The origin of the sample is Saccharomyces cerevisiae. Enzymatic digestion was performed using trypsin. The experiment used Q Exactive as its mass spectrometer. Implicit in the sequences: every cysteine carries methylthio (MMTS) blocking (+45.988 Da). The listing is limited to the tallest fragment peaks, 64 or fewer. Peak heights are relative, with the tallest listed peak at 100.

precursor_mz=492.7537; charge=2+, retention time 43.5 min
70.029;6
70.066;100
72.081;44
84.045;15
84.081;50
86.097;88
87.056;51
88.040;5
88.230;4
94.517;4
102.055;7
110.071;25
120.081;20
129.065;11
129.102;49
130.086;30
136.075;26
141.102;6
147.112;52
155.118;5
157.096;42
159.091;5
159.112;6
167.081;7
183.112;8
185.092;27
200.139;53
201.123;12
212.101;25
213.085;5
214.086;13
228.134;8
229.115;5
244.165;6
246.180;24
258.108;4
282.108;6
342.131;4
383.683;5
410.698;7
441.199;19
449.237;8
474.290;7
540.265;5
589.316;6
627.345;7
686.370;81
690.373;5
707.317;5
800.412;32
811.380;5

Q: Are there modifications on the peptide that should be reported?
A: Modifications to report: none.

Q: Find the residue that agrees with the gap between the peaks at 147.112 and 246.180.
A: The gap comes to 99.068. The residue that fits is valine (V), residue mass 99.068.

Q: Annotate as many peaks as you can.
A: y1+ at 147.112, y2+ at 246.180, y4+ at 474.290, y5+ at 589.316, y6+ at 686.370, y7+ at 800.412, y8++ at 449.237, b2+ at 185.092, y1-H2O+ at 129.102, y1-NH3+ at 130.086, b2-H2O+ at 167.081, b3-NH3+ at 282.108, a2+ at 157.096, internal PN at 212.101, internal PD at 213.085, internal PDE at 342.131, internal PDEV at 441.199, internal PDEVV at 540.265, imm(P) at 70.066, imm(V) at 72.081, imm(E-H2O) at 84.045, imm(K-NH3) at 84.081, imm(N) at 87.056, imm(D) at 88.040, imm(E) at 102.055

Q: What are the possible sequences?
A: SPNPDEVVK, 99%

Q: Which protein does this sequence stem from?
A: UTP--glucose-1-phosphate uridylyltransferase (UGP1, P32861), residues 79 to 87.

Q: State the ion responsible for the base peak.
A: m/z 70.066 is imm(P): the immonium ion of proline.

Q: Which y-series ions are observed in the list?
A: y1, y2, y4, y5, y6, y7 and y8.

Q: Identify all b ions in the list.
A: b2.